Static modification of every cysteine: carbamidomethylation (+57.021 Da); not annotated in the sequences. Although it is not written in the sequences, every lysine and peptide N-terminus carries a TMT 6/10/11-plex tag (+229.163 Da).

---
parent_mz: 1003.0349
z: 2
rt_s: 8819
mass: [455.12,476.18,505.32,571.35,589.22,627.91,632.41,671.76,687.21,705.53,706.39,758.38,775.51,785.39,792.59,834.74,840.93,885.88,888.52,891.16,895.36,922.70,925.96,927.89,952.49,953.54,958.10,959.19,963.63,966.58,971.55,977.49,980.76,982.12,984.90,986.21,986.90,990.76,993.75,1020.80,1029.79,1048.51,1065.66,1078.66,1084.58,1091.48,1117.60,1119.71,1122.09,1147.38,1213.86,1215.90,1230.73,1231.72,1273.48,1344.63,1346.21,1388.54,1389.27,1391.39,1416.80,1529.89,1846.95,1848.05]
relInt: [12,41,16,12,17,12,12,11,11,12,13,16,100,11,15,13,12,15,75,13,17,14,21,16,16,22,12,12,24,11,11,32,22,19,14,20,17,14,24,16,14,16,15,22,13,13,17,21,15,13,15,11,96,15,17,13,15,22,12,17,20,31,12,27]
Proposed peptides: {"MDLADLLTQNPELFR": "90%"}
Mods: only the fixed ones
Molecular formula: C86[13C]4H146N21[15N]O27S
Calculated monoisotopic mass: 2004.0553 Da
Mass error: -0.0 ppm
Explained intensity: 37%
Bond coverage: 5 of 14
Protein: Ubiquitin/ISG15-conjugating enzyme E2 L6 (UBE2L6, O14933)
Taxon: Homo sapiens
Precursor neutral mass: 2004.055 Da
Order not fixed by the main ion series: M1-D2, A4-D5, L7-N10, P11-R15
Fragment ions:
m/z 476.18: b(2)
m/z 571.35: b(3)-H2O
m/z 589.22: b(3)
m/z 632.41: a(4)
m/z 758.38: y(6)-NH3 or b(5)-NH3
m/z 775.51: y(6) or b(5)
m/z 888.52: b(6)
m/z 1084.58: b(8)-H2O
m/z 1117.60: y(9)
m/z 1230.73: y(10)
m/z 1231.72: y(10) M+1
m/z 1344.63: b(10)
m/z 1416.80: y(12)
m/z 1529.89: y(13)

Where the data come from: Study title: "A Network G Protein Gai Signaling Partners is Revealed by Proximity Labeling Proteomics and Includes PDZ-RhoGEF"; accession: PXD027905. This one is from Homo sapiens. Cleaved with trypsin. How were the spectra acquired? On Orbitrap Fusion, using CID. Low-resolution MS/MS; allow 0.5 m/z on fragment masses.